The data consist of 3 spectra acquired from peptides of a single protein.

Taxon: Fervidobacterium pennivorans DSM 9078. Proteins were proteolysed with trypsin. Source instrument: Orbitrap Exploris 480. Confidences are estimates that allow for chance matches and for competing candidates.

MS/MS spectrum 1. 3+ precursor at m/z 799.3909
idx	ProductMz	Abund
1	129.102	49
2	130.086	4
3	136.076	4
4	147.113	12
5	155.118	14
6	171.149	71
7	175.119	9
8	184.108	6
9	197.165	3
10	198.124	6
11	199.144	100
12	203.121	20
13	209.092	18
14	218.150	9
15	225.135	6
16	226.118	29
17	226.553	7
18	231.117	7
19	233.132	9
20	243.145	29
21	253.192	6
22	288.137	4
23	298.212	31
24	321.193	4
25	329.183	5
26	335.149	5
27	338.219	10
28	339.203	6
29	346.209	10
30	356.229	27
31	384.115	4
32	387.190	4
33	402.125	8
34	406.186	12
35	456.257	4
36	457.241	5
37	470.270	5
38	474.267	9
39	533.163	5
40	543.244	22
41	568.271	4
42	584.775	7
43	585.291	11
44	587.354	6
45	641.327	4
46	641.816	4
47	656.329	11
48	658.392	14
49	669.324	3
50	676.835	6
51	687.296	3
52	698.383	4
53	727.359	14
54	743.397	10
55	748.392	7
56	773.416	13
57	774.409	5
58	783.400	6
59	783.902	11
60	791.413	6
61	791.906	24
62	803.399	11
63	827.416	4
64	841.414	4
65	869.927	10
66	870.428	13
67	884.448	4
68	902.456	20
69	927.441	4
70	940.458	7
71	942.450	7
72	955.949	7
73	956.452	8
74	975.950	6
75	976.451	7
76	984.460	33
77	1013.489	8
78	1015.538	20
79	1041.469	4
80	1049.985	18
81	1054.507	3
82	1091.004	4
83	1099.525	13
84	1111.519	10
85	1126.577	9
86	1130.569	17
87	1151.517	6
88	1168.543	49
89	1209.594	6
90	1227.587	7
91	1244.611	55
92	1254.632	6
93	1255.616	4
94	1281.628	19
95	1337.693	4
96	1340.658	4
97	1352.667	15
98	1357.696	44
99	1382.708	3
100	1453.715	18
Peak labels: 171.149 = a2, 175.119 = y1, 199.144 = b2, 203.121 = VM-CO internal, 231.117 = VM internal, 288.137 = VMG internal, 298.212 = b3, 335.149 = y2, 387.190 = GDIT internal, 406.186 = y3, 543.244 = y4, 584.775 = y10++, 656.329 = y5, 676.835 = y12++, 727.359 = y13++, 783.902 = y14++, 803.399 = y6, 841.414 = y15++, 869.927 = y16++, 870.428 = y16++ isotope, 927.441 = y17++, 940.458 = y7, 955.949 = y18++, 956.452 = y18++ isotope, 975.950 = y19-NH3++, 976.451 = y19-NH3++ isotope, 984.460 = y19++, 1041.469 = y20-NH3++, 1049.985 = y20++, 1054.507 = y8, 1091.004 = y21-NH3++, 1099.525 = y21++, 1111.519 = y9, 1151.517 = y10-NH3, 1168.543 = y10, 1281.628 = y11, 1352.667 = y12, 1453.715 = y13
Rank 1: VVVMGGDGDITAIGGNHFIHAC(cam)R
Estimated probability: 99%

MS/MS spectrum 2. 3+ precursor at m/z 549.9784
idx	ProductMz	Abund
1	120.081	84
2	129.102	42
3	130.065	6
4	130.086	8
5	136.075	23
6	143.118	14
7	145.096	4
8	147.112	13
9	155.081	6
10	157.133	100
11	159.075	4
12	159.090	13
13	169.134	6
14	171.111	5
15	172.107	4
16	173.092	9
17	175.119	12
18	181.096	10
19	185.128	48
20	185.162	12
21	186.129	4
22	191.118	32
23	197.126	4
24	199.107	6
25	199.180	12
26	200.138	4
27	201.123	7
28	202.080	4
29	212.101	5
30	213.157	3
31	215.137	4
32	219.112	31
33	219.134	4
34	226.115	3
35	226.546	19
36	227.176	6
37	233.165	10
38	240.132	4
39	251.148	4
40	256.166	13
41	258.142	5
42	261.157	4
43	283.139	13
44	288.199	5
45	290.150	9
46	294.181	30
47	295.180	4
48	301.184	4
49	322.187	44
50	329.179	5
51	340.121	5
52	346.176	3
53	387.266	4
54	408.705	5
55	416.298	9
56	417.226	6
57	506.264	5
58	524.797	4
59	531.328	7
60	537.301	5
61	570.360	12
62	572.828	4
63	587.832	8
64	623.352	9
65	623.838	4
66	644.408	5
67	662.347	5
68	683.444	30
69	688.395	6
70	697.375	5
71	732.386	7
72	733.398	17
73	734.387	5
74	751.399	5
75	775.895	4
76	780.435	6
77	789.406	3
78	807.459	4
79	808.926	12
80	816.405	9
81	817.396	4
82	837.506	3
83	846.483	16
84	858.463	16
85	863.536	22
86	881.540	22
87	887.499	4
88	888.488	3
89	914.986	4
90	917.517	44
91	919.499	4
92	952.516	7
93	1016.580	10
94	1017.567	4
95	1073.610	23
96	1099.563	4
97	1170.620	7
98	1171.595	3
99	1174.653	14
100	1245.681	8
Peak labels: 120.081 = F immonium, 129.102 = y1-H2O, 130.086 = y1-NH3, 143.118 = VA-CO internal, 145.096 = AT-CO internal, 147.112 = y1, 155.081 = AT-H2O internal, 157.133 = a2, 159.075 = TG internal, 171.111 = VA internal, 173.092 = AT internal, 185.128 = b2, 186.129 = b2 isotope, 191.118 = AF-CO internal, 219.112 = AF internal, 240.132 = TGV-H2O internal, 256.166 = b3, 258.142 = TGV internal, 290.150 = AFA internal, 294.181 = y2, 329.179 = ATGV internal, 506.264 = y4, 537.301 = y10++, 587.832 = y11++, 623.352 = y12++, 733.398 = y6, 780.435 = y15-NH3++, 846.483 = y7, 917.517 = y8, 1016.580 = y9, 1073.610 = y10, 1174.653 = y11, 1245.681 = y12
Rank 1: AIAFATGVALARPDFK
Estimated probability: 99%

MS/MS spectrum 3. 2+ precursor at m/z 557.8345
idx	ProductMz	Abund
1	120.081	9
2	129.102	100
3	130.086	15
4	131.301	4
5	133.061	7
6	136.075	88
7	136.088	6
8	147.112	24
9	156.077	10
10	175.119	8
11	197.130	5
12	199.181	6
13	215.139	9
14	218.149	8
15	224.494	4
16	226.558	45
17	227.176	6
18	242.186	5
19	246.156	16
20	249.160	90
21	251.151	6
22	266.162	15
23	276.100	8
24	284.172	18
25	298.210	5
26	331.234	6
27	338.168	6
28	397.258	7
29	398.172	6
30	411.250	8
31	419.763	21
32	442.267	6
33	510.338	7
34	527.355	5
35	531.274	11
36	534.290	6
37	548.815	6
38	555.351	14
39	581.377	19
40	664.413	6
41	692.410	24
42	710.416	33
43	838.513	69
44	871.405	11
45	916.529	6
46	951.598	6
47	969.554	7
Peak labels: 129.102 = y1-H2O, 130.086 = y1-NH3, 136.075 = Y immonium, 147.112 = y1, 199.181 = LL-CO internal, 227.176 = LL internal, 242.186 = IK internal, 249.160 = a2, 251.151 = LH internal, 266.162 = y2-H2O, 284.172 = y2, 298.210 = ALL internal, 397.258 = y3, 411.250 = y7-NH3++, 419.763 = y7++, 442.267 = IKEA internal, 510.338 = y4, 534.290 = b4, 581.377 = y5, 692.410 = y6-H2O, 710.416 = y6, 838.513 = y7, 951.598 = y8
Rank 1: YIKEALLHK
Estimated probability: 99%

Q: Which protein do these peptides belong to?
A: 2-oxoacid:ferredoxin oxidoreductase, beta subunit (Ferpe_1137, H9UCJ5).

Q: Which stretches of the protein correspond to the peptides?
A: AIAFATGVALARPDFK (74-89), VVVMGGDGDITAIGGNHFIHACR (90-112), YIKEALLHK (184-192).

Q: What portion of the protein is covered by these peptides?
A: Of 274 residues, they cover 48 (18%).